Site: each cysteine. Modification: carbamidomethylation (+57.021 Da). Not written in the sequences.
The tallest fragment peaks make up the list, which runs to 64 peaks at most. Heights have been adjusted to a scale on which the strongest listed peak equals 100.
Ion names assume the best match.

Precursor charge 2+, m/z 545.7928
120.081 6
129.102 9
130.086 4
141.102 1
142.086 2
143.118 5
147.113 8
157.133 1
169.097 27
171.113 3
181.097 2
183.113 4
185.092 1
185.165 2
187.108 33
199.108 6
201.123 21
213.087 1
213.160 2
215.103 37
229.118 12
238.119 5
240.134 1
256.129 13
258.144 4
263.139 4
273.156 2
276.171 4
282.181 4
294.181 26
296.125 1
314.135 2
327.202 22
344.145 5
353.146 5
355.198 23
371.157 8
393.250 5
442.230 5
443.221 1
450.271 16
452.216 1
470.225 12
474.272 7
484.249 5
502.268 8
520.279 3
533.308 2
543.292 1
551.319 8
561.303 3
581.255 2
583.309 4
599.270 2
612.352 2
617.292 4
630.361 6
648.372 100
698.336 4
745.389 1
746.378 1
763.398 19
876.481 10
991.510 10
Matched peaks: y1+ +K = 147.113, y2+ +F = 294.181, y3+ +V = 393.250, y4+ +G = 450.271, y5+ +T = 551.319, y6+ +P = 648.372, y7+ +D = 763.398, y8+ +I = 876.481, y9+ +D = 991.510, b2+ +VD = 215.103, b7+ = 698.336, y1-H2O+ = 129.102, y1-NH3+ = 130.086, y2-H2O+ = 276.171, y5-H2O+ = 533.308, y6-H2O+ = 630.361, y7-H2O+ = 745.389, y7-NH3+ = 746.378, a2+ = 187.108, internal PT-CO = 171.113, internal PT-H2O = 181.097, internal DP-CO = 185.092, internal PT = 199.108, internal DI-CO = 201.123, internal DP = 213.087, internal DI = 229.118, internal PTG-H2O = 238.119, internal TGV-H2O = 240.134, internal PTG = 256.129, internal TGV = 258.144, internal DPT-H2O = 296.125, internal DPT = 314.135, internal DID = 344.145, internal PTGV = 355.198, internal DPTG = 371.157, internal PTGVF = 502.268, Imm-F = 120.081
Ranking:
* VDIDPTGVFK (0.99)
Modifications: none
Molecular formula: C50H79N11O16
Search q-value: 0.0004
Protein match: 14 kDa phosphohistidine phosphatase isoform X1 (LOC118270851, A0A2H1VDJ4)
Residues: 41-50
Order not shown by the fragments: none

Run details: The study covers Spodoptera frugiperda and Trichoplusia ni. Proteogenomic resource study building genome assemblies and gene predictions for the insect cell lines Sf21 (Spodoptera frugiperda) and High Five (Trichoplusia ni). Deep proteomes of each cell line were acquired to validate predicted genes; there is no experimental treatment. Sample details: strain: Sf21; material: cells; extract: tryptic peptides, high pH reversed-phase prefractionated; method: MaxQuant Andromeda peak list, HCD FTMS. The peptides result from digestion with trypsin. Peaks come from MaxQuant's processed lists, in which most multiply charged fragments are given as 1+.